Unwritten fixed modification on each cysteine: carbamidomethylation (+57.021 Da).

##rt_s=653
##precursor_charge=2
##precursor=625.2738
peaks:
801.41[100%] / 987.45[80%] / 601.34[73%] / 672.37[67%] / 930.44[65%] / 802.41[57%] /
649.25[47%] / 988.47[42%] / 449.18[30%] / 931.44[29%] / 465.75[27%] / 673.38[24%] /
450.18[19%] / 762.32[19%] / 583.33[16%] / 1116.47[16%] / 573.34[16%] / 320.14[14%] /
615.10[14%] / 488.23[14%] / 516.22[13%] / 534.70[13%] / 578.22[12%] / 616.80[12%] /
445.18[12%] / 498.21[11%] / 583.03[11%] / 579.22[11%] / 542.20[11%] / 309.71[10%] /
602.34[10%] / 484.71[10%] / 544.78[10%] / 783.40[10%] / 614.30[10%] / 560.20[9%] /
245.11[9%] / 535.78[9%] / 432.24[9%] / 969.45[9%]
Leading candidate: KETELAEEGED
Confidence in the match: firm, 99%
Modifications: none
Elemental formula: C50H80N12O25
Calculated mass: 1248.5358 Da
Mass error: -2.2 ppm
Source protein: Band 4.1-like protein 2 (EPB41L2, O43491)
Location: 995-1005
Neutral mass: 1248.533 Da
Cleavage: one end was not made by the enzyme
Fragment assignments: 320.14 (y3) | 449.18 (y4) | 578.22 (y5) | 649.25 (y6) | 762.32 (y7) | 488.23 (b4) | 601.34 (b5) | 672.37 (b6) | 801.41 (b7) | 930.44 (b8) | 465.75 (b8++) | 987.45 (b9) | 1116.47 (b10) | 245.11 (y2-H2O) | 560.20 (y5-H2O) | 583.33 (b5-H2O) | 783.40 (b7-H2O) | 969.45 (b9-H2O) | 573.34 (a5) | 602.34 (b5 M+1) | 673.38 (b6 M+1) | 802.41 (b7 M+1) | 931.44 (b8 M+1) | 988.47 (b9 M+1)

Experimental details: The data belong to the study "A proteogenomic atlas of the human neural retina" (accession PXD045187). Origin (species): Homo sapiens. Sample details: material: neural retina; clinical group: healthy (no visual impairment). Cleaved with chymotrypsin. The instrument in this experiment was timsTOF Pro 2. The fragment scans are low resolution (about ±0.5 m/z).